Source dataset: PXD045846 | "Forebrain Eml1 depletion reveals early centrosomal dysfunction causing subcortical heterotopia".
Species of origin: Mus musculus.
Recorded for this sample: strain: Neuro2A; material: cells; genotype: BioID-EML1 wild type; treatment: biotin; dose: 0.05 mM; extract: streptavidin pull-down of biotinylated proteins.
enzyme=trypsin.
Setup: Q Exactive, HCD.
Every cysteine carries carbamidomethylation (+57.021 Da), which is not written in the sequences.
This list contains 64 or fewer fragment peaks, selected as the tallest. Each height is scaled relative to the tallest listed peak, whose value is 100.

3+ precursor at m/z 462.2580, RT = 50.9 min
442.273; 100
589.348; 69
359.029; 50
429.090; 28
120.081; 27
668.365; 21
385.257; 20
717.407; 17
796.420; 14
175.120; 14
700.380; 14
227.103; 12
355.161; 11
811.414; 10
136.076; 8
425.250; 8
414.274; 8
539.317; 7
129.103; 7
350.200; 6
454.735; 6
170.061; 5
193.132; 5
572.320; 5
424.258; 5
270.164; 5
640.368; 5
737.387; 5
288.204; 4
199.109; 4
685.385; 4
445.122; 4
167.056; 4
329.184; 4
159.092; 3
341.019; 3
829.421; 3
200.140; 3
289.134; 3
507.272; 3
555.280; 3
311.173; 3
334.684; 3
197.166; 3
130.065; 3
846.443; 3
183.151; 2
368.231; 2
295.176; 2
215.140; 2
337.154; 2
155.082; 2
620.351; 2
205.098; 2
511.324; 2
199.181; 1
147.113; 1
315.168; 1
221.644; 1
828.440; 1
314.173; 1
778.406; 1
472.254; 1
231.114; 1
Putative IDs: {"KAEIPEQFGPIR": 0.99}
Mods: none
Chemical formula: C63H101N17O18
Calculated mass: 1383.7510 Da
Share of listed intensity explained: 71%
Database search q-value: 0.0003
Protein match: Echinoderm microtubule-associated protein-like 1 (Eml1, Q05BC3)
Organism: Mus musculus
Residues whose order the peaks leave open: K1-A2
Matched peaks:
120.081 → immonium F
155.082 → GP internal
175.120 → y1
193.132 → y3++
199.109 → PE-CO internal
200.140 → b2
205.098 → FG internal
221.644 → y4++
227.103 → PE internal
270.164 → b5++
288.204 → y2
295.176 → y5++
311.173 → b3-H2O
314.173 → AEI internal
329.184 → b3
334.684 → b6++
337.154 → PEQ-H2O internal
355.161 → PEQ internal
368.231 → y3-NH3
385.257 → y3
414.274 → a4
424.258 → b4-H2O
425.250 → y4-NH3
442.273 → b4
472.254 → b8++
511.324 → a5
539.317 → b5
572.320 → y5-NH3
589.348 → y5
640.368 → a6
668.365 → b6
700.380 → y6-NH3
717.407 → y6
778.406 → b7-H2O
796.420 → b7
828.440 → y7-H2O
829.421 → y7-NH3
846.443 → y7